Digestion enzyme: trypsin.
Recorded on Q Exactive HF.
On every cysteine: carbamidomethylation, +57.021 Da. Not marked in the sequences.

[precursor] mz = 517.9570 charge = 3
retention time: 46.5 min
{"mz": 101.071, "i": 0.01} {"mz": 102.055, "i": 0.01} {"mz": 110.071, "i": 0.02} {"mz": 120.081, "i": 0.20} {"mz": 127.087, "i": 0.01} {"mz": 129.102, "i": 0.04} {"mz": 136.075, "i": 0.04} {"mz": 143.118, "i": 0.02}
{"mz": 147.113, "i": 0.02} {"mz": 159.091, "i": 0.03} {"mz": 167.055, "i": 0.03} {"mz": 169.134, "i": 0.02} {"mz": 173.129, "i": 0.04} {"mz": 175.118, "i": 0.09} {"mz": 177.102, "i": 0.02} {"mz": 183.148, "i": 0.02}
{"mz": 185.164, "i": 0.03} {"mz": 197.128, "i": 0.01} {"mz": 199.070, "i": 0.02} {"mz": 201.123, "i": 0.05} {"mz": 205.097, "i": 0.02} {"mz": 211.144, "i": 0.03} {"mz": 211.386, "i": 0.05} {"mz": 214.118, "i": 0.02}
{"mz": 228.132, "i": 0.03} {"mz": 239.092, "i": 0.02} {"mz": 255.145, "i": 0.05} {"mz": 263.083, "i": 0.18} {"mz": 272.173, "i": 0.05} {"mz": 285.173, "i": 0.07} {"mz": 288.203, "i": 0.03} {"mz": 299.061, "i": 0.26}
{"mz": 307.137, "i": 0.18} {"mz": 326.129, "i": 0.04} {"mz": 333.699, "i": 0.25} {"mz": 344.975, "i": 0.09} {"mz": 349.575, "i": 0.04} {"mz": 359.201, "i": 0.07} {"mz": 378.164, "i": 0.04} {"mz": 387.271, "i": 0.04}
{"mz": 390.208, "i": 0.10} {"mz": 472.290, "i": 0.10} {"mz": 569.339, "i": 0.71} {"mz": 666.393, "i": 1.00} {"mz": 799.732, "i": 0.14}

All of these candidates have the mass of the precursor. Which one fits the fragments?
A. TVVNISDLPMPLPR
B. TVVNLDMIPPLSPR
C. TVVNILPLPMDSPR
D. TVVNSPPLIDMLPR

The answer is TVVNLDMIPPLSPR, option B. Matched b and y ions stand at 3 for A, 9 for B, 4 for C and 3 for D.

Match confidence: confident, 99%
Peak labels:
mz,ion
666.393,y6
569.339,y5
333.699,y6++
472.290,y4
175.118,y1
359.201,y3
285.173,y5++
272.173,y2
201.123,b2
255.145,y2-NH3
173.129,a2
228.132,y4-NH3++
211.144,internal-IP
183.148,internal-IP-CO
214.118,internal-VN